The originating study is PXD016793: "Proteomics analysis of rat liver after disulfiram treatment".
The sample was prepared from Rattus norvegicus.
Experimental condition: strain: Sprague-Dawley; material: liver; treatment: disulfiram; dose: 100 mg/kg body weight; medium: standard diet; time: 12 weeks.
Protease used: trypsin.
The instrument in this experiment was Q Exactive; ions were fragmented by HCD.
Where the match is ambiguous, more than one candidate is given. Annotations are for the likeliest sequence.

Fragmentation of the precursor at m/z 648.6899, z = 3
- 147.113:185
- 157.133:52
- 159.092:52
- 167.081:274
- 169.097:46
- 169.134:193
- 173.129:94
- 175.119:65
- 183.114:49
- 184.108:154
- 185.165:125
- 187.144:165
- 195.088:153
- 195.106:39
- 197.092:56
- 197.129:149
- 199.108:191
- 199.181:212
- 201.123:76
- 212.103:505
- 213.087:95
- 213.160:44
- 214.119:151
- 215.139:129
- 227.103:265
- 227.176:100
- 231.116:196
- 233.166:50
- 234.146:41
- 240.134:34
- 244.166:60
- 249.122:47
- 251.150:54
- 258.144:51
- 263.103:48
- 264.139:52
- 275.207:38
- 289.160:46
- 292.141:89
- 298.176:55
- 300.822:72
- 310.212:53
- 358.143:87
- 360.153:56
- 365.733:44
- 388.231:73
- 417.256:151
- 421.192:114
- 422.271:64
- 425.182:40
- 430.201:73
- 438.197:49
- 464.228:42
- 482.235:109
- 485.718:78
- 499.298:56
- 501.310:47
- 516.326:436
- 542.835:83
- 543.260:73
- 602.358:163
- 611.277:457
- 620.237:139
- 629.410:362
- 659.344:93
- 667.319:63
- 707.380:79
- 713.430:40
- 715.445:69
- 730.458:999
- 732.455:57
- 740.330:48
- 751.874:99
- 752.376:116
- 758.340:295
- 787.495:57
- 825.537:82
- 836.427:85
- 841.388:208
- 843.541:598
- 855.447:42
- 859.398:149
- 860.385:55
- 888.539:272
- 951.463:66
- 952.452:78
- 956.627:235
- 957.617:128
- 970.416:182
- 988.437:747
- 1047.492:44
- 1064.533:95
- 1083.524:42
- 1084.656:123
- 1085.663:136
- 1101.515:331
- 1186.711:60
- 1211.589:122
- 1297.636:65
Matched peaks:
730.458,y6
988.437,b9
843.541,y7
611.277,b6
516.326,y4
629.410,y5
1101.515,b10
758.340,b7
956.627,y8
199.181,int LL-CO
841.388,b8-H2O
147.113,y1
970.416,b9-H2O
187.144,int LT-CO
195.088,b2
417.256,y3
214.119,int VN
197.129,int LT-H2O
859.398,b8
1085.663,y9
215.139,int LT
185.165,int LV-CO
421.192,b8-H2O 2+
482.235,b5
227.176,int LL
173.129,int SL-CO
825.537,y7-H2O
485.718,b9-H2O 2+
201.123,int SL
430.201,b8 2+
1297.636,b12-H2O
422.271,y7 2+
1186.711,y10
499.298,y4-NH3
183.114,int SL-H2O
740.330,b7-H2O
249.122,int FT
213.160,int LV
365.733,y6 2+
1083.524,b10-H2O
464.228,b5-H2O
713.430,y6-NH3
Call: HGSSLEFTELLTLVNRK
Probability correct: 0.99
Other contenders: none
Mods: none
Theoretical neutral mass: 1943.0476 Da
Error: +0.1 ppm
Backbone bonds with an ion: 12 of 16
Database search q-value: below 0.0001
Protein's organism: Rattus norvegicus
Precursor neutral mass: 1943.048 Da
Order not fixed by the main ion series: H1-G2, S3-L5, N15-R16